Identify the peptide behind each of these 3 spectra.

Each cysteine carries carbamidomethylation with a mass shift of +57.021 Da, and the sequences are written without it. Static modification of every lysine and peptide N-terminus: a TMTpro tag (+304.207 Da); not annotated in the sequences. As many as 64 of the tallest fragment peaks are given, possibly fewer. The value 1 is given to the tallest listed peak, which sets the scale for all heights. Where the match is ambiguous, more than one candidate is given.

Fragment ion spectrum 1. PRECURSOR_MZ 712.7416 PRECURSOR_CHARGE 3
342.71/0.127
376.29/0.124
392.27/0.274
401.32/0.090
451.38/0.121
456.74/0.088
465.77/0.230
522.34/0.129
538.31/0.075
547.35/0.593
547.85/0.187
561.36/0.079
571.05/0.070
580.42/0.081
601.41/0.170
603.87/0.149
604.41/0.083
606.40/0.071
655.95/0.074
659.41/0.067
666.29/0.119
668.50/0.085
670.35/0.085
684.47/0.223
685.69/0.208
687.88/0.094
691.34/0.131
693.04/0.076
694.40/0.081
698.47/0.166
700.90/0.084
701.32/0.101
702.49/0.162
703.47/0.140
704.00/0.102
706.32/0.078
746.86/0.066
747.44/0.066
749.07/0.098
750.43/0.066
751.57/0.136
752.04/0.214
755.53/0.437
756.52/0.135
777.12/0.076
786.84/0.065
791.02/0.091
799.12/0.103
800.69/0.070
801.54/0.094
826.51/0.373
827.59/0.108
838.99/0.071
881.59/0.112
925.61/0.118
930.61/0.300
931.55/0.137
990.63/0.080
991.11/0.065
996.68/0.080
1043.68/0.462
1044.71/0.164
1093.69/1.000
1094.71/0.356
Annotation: 376.29 b(1) | 547.35 y(11)(2+) | 561.36 y(5) | 601.41 b(3) | 603.87 y(12)(2+) | 606.40 b(9)(2+) | 655.95 b(10)(2+) | 659.41 y(13)-18(2+) | 668.50 y(13)(2+) | 684.47 b(4)-18 | 698.47 y(6) | 702.49 b(4) | 755.53 y(7) | 756.52 y(7)+i | 801.54 b(5) | 826.51 y(8) | 827.59 y(8)+i | 838.99 b(14)(2+) | 925.61 y(9) | 930.61 b(6) | 931.55 b(6)+i | 996.68 y(10) | 1043.68 b(7) | 1044.71 b(7)+i | 1093.69 y(11) | 1094.71 y(11)+i
Candidate peptides:
1. APQTVELPAVAGHTLTAR (prob. 0.99)
Modifications: only the fixed ones | Precursor error: +0.3 ppm | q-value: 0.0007 | Precursor neutral mass: 2135.203 Da

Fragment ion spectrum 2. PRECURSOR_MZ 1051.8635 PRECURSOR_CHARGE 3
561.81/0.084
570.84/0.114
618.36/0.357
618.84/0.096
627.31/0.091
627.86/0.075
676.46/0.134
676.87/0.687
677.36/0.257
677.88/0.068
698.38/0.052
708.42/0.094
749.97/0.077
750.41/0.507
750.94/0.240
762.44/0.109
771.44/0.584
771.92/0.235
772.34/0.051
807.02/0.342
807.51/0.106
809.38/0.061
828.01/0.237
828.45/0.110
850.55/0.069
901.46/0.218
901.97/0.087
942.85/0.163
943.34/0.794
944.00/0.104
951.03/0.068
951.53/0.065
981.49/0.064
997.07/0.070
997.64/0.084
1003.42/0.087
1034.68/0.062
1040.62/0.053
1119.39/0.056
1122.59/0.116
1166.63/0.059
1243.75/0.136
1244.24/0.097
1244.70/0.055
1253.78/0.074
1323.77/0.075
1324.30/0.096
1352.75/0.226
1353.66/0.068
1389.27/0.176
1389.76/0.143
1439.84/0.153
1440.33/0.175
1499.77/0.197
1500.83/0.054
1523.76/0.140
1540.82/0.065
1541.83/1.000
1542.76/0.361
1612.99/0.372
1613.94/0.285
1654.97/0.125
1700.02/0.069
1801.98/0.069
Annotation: 676.87 b(10)(2+) | 708.42 b(4) | 750.41 b(11)(2+) | 771.44 y(10)(2+) | 807.02 b(12)(2+) | 809.38 b(5) | 828.01 y(11)(2+) | 901.46 y(12)(2+) | 951.03 y(13)(2+) | 1122.59 b(8)-18 | 1243.75 b(17)(2+) | 1253.78 b(9) | 1323.77 b(18)(2+) | 1352.75 b(10) | 1353.66 b(10)+i | 1389.27 b(19)(2+) | 1439.84 b(20)(2+) | 1499.77 b(11) | 1500.83 b(11)+i | 1523.76 y(10)-18 | 1541.83 y(10) | 1542.76 y(10)+i | 1612.99 b(12) | 1613.94 b(12)+i | 1654.97 y(11) | 1801.98 y(12)
Candidate peptides:
1. AQGFTEDSIVFLPQTDKCMTEQ (prob. 0.99)
Modifications: only the fixed ones | Precursor error: +1.0 ppm | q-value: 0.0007 | Precursor neutral mass: 3152.569 Da

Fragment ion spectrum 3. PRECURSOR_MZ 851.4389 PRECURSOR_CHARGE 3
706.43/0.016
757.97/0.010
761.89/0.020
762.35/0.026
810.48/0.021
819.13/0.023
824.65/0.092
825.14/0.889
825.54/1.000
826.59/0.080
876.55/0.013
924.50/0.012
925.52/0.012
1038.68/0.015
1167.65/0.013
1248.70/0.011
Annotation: 706.43 b(4) | 810.48 y(6) | 876.55 b(6) | 1038.68 y(8) | 1248.70 b(9)
Candidate peptides:
1. AQSDGIWGEHEIDYILFVR (prob. 0.90)
Modifications: only the fixed ones | Precursor error: -3.3 ppm | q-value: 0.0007 | Precursor neutral mass: 2551.295 Da

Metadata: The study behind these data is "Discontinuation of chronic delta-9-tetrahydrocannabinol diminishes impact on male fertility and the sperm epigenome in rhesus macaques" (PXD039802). The specimen is from Macaca mulatta. Protease for the digest: trypsin. Measurements were performed with Orbitrap Fusion as the instrument. Fragment m/z values are accurate only to about 0.5.